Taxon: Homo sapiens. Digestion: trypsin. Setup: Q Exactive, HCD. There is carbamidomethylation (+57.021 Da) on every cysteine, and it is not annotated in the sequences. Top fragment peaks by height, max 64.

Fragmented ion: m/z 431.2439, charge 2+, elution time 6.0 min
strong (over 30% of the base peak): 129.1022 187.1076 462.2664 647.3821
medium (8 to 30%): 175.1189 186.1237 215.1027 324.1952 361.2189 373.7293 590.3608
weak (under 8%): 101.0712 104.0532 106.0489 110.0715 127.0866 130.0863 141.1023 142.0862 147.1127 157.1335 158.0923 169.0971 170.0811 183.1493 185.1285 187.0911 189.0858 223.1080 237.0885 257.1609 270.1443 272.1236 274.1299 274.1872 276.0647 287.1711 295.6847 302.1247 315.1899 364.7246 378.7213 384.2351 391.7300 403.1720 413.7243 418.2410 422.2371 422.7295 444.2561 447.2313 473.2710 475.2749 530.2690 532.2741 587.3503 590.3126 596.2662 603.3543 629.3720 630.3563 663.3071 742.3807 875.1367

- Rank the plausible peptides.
  DVGKTSVR
Conf.: confident

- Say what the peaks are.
  158.0923 (y1-NH3+) | 175.1189 (y1+) | 186.1237 (internal GK) | 187.1076 (a2+) | 189.0858 (internal TS) | 215.1027 (b2+) | 257.1609 (y2-NH3+) | 272.1236 (b3+) | 274.1872 (y2+) | 287.1711 (y5-NH3++) | 295.6847 (y5++) | 315.1899 (y6-H2O++) | 324.1952 (y6++) | 361.2189 (y3+) | 364.7246 (y7-H2O++) | 373.7293 (y7++) | 422.2371 (p-H2O++) | 422.7295 (p-NH3++) | 444.2561 (y4-H2O+) | 462.2664 (y4+) | 590.3608 (y5+) | 629.3720 (y6-H2O+) | 630.3563 (y6-NH3+) | 647.3821 (y6+)

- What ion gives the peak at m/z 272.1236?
  Identity of m/z 272.1236: b3+ - the first 3 residues (DVG), charge 1+.